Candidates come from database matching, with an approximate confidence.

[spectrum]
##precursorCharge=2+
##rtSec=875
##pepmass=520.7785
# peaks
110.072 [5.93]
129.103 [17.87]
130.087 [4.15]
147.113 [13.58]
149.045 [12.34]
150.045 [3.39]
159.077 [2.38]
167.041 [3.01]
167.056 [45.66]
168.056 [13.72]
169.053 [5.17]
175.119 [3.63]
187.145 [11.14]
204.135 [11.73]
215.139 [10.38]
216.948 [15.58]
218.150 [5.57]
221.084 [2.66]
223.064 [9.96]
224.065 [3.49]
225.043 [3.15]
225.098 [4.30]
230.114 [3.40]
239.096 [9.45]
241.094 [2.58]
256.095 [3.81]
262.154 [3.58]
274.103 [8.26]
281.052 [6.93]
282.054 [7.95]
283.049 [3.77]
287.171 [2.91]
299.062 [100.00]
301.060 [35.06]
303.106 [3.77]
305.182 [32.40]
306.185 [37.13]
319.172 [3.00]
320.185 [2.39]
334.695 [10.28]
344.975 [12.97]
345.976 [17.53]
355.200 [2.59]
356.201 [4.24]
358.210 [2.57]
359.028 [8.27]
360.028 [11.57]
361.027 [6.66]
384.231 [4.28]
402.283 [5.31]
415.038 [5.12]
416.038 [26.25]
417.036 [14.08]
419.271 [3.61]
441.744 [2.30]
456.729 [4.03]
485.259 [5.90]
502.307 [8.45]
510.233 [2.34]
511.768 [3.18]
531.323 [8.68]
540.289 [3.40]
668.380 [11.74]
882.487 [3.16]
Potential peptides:
- ASDVHEVRK | very likely
Mods: none
Calculated mass: 1039.5411 Da
Share of listed intensity explained: 17%
Bond coverage: 7 of 8
From protein: Pyruvate kinase PKM (PKM, P14618)
Organism: Homo sapiens
Observed mass: 1039.542 Da
Residues whose order the peaks leave open: V7-R8
Fragment annotation:
129.10  y(1)-H2O
147.11  y(1)
668.38  y(5)
334.70  y(5)^2
531.32  y(4)
274.10  b(3)
110.07  immonium H
485.26  y(8)^2
402.28  y(3)
384.23  y(6)^2
130.09  y(1)-NH3
256.10  b(3)-H2O
511.77  parent-H2O^2
882.49  y(7)
159.08  b(2)
510.23  b(5)
441.74  y(7)^2

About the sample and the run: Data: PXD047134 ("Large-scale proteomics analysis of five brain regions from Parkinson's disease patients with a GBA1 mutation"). The sample under study is from Homo sapiens. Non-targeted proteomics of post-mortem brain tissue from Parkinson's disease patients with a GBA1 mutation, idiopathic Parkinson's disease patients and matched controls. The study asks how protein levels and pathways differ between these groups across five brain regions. Sample conditions: material: brain tissue; clinical group: idiopathic Parkinson's disease. The peptides come from proteins digested with trypsin. For these measurements the instrument was Q Exactive HF and fragmentation was done by HCD.